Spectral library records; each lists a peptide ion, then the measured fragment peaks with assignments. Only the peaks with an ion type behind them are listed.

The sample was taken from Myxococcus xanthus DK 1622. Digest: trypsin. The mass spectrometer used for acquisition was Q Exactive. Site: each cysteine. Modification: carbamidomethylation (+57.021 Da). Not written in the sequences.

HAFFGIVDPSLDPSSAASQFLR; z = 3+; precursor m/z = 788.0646
167.08	115	PS-H2O internal
175.12	112	y1
181.11	38	a2
185.09	226	PS internal
209.10	175	b2
213.09	57	DP internal
215.10	76	VD internal
254.11	74	PSS-H2O internal
272.12	32	PSS internal
280.17	52	PSL-H2O internal
282.11	127	DPS-H2O internal
288.20	39	y2
298.18	37	PSL internal
300.12	83	DPS internal
338.16	102	b3-H2O
356.17	127	b3
413.20	423	DPSL internal
431.23	33	y8-H2O²⁺
435.27	55	y3
465.25	17	FFGI internal
475.25	34	a4
503.24	82	b4
532.28	282	y10²⁺
560.26	133	b5
563.33	47	y4
645.35	102	a6
650.36	194	y5
673.35	362	b6
721.40	300	y6
738.37	35	y14²⁺
744.42	51	a7
772.41	255	b7
792.43	190	y7
869.43	56	b8-H2O
879.47	244	y8
887.44	519	b8
966.50	296	y9
1045.54	70	y10-H2O
1046.53	50	y10-NH3
1053.52	121	b10-H2O
1063.55	999	y10
1071.52	62	b10
1178.58	235	y11
1184.61	50	b11
1291.65	35	y12
1299.64	186	b12
1475.74	36	y14
Confidence: 99%